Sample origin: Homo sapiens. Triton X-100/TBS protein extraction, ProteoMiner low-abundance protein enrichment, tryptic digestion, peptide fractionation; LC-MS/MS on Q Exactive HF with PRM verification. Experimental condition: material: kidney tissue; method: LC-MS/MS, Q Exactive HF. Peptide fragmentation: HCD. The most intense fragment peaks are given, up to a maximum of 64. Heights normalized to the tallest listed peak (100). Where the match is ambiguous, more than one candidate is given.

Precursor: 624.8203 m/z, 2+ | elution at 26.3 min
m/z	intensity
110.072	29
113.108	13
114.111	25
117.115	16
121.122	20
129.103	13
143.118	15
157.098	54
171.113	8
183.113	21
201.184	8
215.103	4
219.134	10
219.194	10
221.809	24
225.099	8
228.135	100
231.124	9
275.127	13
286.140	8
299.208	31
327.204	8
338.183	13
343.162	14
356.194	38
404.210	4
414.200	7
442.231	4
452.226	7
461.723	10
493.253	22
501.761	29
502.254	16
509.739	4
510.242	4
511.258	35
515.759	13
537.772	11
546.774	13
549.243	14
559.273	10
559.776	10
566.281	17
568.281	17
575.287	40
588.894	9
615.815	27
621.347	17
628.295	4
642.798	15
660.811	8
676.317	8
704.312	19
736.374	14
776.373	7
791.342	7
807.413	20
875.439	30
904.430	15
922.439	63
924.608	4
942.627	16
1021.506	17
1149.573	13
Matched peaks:
y2 +SL 219.134
y3 +H 356.194
y4 +H 493.253
y5 +K 621.347
y6 +D 736.374
y7 +A 807.413
y7++ 404.210
y8 +D 922.439
y8++ 461.723
y9 +V 1021.506
y9++ 511.258
y10++ +A 546.774
y11 +G 1149.573
y11++ 575.287
b2 +VG 157.098
b3 +A 228.135
b4 +V 327.204
b5 +D 442.231
b7 +AD 628.295
b10++ +KHH 515.759
b11++ +S 559.273
y3-H2O 338.183
y8-H2O 904.430
y9-H2O++ 502.254
y10-H2O++ 537.772
y11-H2O++ 566.281
b9-H2O 875.439
a2 129.103
a4 299.208
precursor-H2O++ 615.815
int. AV-CO 143.118
int. AV 171.113
int. VD 215.103
int. HS 225.099
int. HH 275.127
int. AVD 286.140
int. GAVD 343.162
int. ADKH 452.226
imm. H 110.072
b11++ iso1 559.776
Top hit: VGAVDADKHHSL
Estimated confidence: 0.99
Also possible: none found
Elemental formula: C53H85N17O18 | Mass error: +0.2 ppm | Intensity explained: 72% | Organism: Homo sapiens | Measured neutral mass: 1247.626 Da